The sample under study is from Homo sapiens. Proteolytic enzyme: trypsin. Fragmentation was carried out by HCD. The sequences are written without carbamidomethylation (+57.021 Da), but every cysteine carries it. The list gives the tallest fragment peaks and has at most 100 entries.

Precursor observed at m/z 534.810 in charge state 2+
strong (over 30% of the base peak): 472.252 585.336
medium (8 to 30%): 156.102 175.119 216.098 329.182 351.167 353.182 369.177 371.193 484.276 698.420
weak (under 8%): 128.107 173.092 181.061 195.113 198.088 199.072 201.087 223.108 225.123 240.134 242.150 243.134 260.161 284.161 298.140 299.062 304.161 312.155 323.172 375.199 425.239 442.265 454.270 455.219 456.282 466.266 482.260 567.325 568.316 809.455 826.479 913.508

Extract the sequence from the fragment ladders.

The 2+ precursor ion, m/z 534.810, has neutral mass 1067.605 Da.

The y series goes from the C-terminus, and its starting value is water plus a proton (19.018):
y1 175.119: +156.101 = R
y2 304.161: +129.042 = E
y3 375.199: +71.038 = A
y4 472.252: +97.053 = P
y5 585.336: +113.084 = L/I
y6 698.420: +113.084 = L/I
y7 826.479: +128.059 = Q
y8 913.508: +87.029 = S
MH+ exceeds the last y ion by 155.10, corresponding to L/I with the terminal +42.01

b series read N-terminus first; origin at a proton (1.007):
b1 156.102: +155.095 = L/I with the terminal +42.01
b2 243.134: +87.032 = S
b3 371.193: +128.059 = Q
b4 484.276: +113.083 = L/I

Peptide matched to the spectrum: [Acetyl]-LSQLLPAER, computed mass 1067.598 Da. The masses do not tell L from I, so that choice is not read from the ladders.

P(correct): 0.90
Peak assignments:
128.11: a1
156.10: b1
173.09: int. AE-CO
175.12: y1
198.09: int. SQ-H2O
201.09: int. AE
216.10: int. SQ
225.12: b2-H2O
242.15: int. QL
243.13: b2
298.14: int. PAE
304.16: y2
329.18: int. SQL
353.18: b3-H2O
371.19: b3
375.20: y3
442.27: int. SQLL
456.28: a4
466.27: b4-H2O
472.25: y4
484.28: b4
567.33: y5-H2O
585.34: y5
698.42: y6
809.46: y7-NH3
826.48: y7
913.51: y8